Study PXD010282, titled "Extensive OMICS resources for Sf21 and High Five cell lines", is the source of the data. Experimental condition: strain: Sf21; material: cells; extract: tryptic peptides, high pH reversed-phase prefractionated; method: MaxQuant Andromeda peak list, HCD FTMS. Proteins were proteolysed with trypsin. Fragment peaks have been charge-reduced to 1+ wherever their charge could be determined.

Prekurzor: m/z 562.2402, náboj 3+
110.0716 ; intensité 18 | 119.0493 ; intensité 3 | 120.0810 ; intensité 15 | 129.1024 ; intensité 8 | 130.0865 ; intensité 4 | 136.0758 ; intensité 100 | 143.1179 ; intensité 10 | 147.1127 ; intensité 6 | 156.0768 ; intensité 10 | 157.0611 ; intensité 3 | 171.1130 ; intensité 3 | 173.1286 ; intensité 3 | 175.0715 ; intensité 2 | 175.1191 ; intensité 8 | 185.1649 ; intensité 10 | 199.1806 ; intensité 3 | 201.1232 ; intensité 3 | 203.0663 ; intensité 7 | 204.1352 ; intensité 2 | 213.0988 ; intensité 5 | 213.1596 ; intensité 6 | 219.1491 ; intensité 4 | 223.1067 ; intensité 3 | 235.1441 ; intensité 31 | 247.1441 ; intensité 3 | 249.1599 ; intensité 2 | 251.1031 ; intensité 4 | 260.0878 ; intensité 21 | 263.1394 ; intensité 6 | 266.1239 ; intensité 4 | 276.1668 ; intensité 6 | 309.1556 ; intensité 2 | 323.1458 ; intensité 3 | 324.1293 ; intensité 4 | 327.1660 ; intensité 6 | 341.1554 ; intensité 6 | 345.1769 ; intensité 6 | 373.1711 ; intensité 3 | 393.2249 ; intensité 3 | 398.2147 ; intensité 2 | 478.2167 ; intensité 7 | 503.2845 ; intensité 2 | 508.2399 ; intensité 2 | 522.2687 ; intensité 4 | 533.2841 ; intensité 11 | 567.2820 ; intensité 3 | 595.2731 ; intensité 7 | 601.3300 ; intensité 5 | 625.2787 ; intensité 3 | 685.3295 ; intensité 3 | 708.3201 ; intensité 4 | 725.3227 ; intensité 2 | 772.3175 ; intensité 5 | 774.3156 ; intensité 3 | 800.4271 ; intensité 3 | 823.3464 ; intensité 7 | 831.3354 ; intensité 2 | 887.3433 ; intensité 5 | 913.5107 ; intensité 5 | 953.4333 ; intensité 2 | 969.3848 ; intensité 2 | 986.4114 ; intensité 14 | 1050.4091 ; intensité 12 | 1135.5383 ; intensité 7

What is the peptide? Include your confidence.
VYSDGIYDM(ox)FHQGH, confident

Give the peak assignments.
H immonium at 110.0716 | F immonium at 120.0810 | Y immonium at 136.0758 | internal GI-CO at 143.1179 | y1 at 156.0768 | internal GI at 171.1130 | internal SD-CO at 175.0715 | internal SD at 203.0663 | y2 at 213.0988 | internal YS-CO at 223.1067 | a2 at 235.1441 | internal YS at 251.1031 | internal SDG at 260.0878 | b2 at 263.1394 | internal HQ at 266.1239 | y3-H2O at 323.1458 | y3-NH3 at 324.1293 | y3 at 341.1554 | internal SDGI at 373.1711 | y4 at 478.2167 | y5 at 625.2787 | y6-CH4SO at 708.3201 | y6 at 772.3175 | y7-CH4SO at 823.3464 | y7 at 887.3433 | y8-CH4SO at 986.4114 | y8 at 1050.4091

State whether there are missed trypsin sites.
No, none.

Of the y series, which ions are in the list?
y1, y2, y3, y4, y5, y6, y7 and y8.

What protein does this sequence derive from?
choline-phosphate cytidylyltransferase (LOC118262810, A0A9R0EX32, Spodoptera frugiperda), residues 89 to 102 (other genes whose proteins hold it: 2).

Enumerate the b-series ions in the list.
b2.